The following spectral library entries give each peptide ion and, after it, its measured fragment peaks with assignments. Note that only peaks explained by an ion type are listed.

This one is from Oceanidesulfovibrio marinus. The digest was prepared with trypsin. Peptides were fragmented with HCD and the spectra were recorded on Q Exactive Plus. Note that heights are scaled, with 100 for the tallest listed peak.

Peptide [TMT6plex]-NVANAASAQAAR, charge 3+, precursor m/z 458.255
#1 "101.071","12" (immonium Q)
#2 "112.087","10" (immonium R-NH3)
#3 "158.092","24" (y1-NH3)
#4 "175.119","100" (y1)
#5 "230.170","22" (intact tag)
#6 "246.156","6" (y2)
#7 "317.192","12" (y3)
#8 "344.212","7" (b1)
#9 "415.285","7" (a2)
#10 "428.226","5" (y4-NH3)
#11 "443.281","36" (b2)
#12 "445.251","17" (y4)
#13 "514.319","23" (b3)
#14 "516.289","17" (y5)
#15 "603.320","51" (y6)
#16 "628.361","45" (b4)
#17 "674.356","18" (y7)
#18 "699.399","19" (b5)
#19 "745.396","6" (y8)
#20 "859.437","5" (y9)
Probability: 99%

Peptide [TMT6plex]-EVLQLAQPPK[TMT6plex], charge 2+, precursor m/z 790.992
#1 "230.170","30" (intact tag)
#2 "331.218","4" (a1)
#3 "359.212","19" (b1)
#4 "376.275","43" (y1)
#5 "430.285","5" (a2)
#6 "458.280","19" (b2)
#7 "473.328","16" (y2)
#8 "543.370","2" (a3)
#9 "552.372","3" (y3-H2O)
#10 "570.381","100" (y3)
#11 "680.430","3" (y4-H2O)
#12 "681.414","9" (b4-H2O)
#13 "698.439","9" (y4)
#14 "699.424","27" (b4)
#15 "769.477","12" (y5)
#16 "781.984","2" (p-H2O^2+)
#17 "782.482","13" (p-NH3^2+)
#18 "812.508","19" (b5)
#19 "882.560","8" (y6)
#20 "883.545","23" (b6)
#21 "983.609","5" (a7)
#22 "1010.618","6" (y7)
#23 "1011.604","41" (b7)
#24 "1123.705","3" (y8)
Probability: 99%

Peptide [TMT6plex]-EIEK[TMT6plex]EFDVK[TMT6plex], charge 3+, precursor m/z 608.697
#1 "120.081","13" (immonium F)
#2 "230.170","90" (intact tag)
#3 "331.217","9" (a1)
#4 "359.212","32" (b1)
#5 "376.275","39" (y1)
#6 "472.298","8" (b2)
#7 "475.343","82" (y2)
#8 "479.802","5" (b4^2+)
#9 "544.324","41" (b5^2+)
#10 "590.370","11" (y3)
#11 "601.338","15" (b3)
#12 "602.692","14" (p-H2O^3+)
#13 "612.373","18" (y6^2+)
#14 "617.857","9" (b6^2+)
#15 "675.371","100" (b7^2+)
#16 "676.888","11" (y7^2+)
#17 "724.902","8" (b8^2+)
#18 "733.436","31" (y8^2+)
#19 "737.438","13" (y4)
Probability: 99%